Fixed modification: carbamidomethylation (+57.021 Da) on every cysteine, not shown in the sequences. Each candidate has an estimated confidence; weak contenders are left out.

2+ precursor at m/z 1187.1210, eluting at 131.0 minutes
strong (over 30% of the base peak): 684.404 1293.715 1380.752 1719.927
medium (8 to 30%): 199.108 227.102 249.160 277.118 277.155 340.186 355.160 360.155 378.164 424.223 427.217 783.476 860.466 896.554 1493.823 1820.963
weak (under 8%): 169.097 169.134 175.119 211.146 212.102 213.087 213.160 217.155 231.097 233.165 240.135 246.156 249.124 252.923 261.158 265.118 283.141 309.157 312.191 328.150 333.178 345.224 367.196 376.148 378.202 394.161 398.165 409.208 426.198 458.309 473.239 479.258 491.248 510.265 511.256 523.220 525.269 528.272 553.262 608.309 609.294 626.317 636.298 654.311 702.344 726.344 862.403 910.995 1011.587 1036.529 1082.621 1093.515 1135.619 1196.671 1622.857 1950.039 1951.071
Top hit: YLFETPELSPNADLVPELVAR
Match confidence: confident
Other possibilities: none in contention
Mods: none; Precursor error: +0.5 ppm; Intensity explained: 86%; Cleavages seen: 18 of 20; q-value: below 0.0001; Protein: Membrane protein, putative (SPO2749, Q5LPV0); Protein positions: 439-459; Residues the ladder does not order: Y1-L2, P16-E17
Peak annotations: 175.119 y1; 199.108 internal-TP; 212.102 internal-PN; 213.087 internal-ET-H2O; 213.160 internal-LV; 227.102 internal-PE; 231.097 internal-ET; 233.165 internal-LF-CO; 246.156 y2; 249.124 internal-FE-CO; 249.160 a2; 261.158 internal-LF; 277.118 internal-FE; 277.155 b2; 283.141 internal-PNA; 328.150 internal-ETP; 340.186 internal-PEL; 345.224 y3; 360.155 internal-FET-H2O; 378.164 internal-FET; 398.165 internal-PNAD; 424.223 b3; 427.217 internal-PELS; 458.309 y4; 491.248 internal-LFET; 525.269 a4; 553.262 b4; 626.317 a5; 636.298 b5-H2O; 654.311 b5; 684.404 y6; 783.476 y7; 860.466 y16 2+; 862.403 b7-H2O; 896.554 y8; 910.995 y17 2+; 1011.587 y9; 1082.621 y10; 1196.671 y11; 1293.715 y12; 1380.752 y13; 1493.823 y14; 1622.857 y15; 1719.927 y16; 1820.963 y17; 1950.039 y18

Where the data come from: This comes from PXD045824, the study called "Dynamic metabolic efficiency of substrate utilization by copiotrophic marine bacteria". Species listed for the study: Alteromonas macleodii and Ruegeria pomeroyi DSS-3. Protein extracts, tryptic digest; trap and C18 Reprosil-Gold nanoLC column, 190 min formic acid/acetonitrile gradient; Orbitrap Fusion, orbitrap MS1 at 240000 resolution, data-dependent ion-trap MS/MS, label-free. Experimental condition: strain: DSS-3; material: cells; medium: acetate. Protein digestion was performed with trypsin. Measurements were performed with Orbitrap Fusion as the instrument.